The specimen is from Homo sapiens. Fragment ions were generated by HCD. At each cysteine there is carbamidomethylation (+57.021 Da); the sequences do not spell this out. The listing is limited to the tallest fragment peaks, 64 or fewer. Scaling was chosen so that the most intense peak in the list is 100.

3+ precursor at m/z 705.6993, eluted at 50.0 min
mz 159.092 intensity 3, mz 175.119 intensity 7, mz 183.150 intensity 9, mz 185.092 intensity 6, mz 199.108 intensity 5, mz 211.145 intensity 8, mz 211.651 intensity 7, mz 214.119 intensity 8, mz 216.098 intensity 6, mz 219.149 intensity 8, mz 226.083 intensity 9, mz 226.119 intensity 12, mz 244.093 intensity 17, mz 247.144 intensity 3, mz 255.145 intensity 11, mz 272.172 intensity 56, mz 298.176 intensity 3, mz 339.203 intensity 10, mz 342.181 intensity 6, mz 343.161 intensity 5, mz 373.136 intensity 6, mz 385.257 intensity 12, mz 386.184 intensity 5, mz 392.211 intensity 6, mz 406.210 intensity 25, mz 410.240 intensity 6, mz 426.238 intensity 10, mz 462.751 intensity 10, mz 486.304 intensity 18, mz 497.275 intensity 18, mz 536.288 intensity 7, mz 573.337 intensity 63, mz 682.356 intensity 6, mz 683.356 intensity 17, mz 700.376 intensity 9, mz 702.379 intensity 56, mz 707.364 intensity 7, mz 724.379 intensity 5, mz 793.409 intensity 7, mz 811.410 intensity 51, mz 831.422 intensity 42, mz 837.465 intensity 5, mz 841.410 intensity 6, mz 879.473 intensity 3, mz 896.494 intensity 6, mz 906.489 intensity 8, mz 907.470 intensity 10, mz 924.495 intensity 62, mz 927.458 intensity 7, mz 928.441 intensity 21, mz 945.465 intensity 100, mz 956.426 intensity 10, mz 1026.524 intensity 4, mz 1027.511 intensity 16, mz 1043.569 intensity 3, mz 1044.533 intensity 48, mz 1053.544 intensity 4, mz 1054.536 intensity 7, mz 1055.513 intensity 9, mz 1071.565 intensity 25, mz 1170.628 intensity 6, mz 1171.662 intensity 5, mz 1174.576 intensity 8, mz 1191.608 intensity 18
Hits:
1) SPIQAWQLFVNEESTIPR (0.98)
Modifications: none | Elemental formula: C96H147N25O29 | Calculated mass: 2114.0797 Da | Bonds covered: 16 of 17 | From protein: Polymeric immunoglobulin receptor (PIGR, P01833) | Species: Homo sapiens | Order taken from the database: S1-P2
Identified fragments: immonium W at 159.092, y1+ at 175.119, internal PI-CO at 183.150, b2+ at 185.092, internal PI at 211.145, internal VN at 214.119, internal NE-CO at 216.098, internal FV-CO at 219.149, internal NE-H2O at 226.083, internal NE at 244.093, internal FV at 247.144, y2-NH3+ at 255.145, y2+ at 272.172, b3+ at 298.176, internal PIQ at 339.203, internal VNE at 343.161, internal NEE at 373.136, y3+ at 385.257, internal QAW at 386.184, internal PIQA at 410.240, b4+ at 426.238, y4+ at 486.304, b5+ at 497.275, y5+ at 573.337, b6+ at 683.356, y6+ at 702.379, internal PIQAWQ at 724.379, b7+ at 811.410, y7+ at 831.422, a8+ at 896.494, b8-H2O+ at 906.489, b8-NH3+ at 907.470, b8+ at 924.495, y8-H2O+ at 927.458, y8-NH3+ at 928.441, y8+ at 945.465, y9-H2O+ at 1026.524, y9-NH3+ at 1027.511, a9+ at 1043.569, y9+ at 1044.533, b9-H2O+ at 1053.544, b9-NH3+ at 1054.536, b9+ at 1071.565, b10+ at 1170.628, y10-NH3+ at 1174.576, y10+ at 1191.608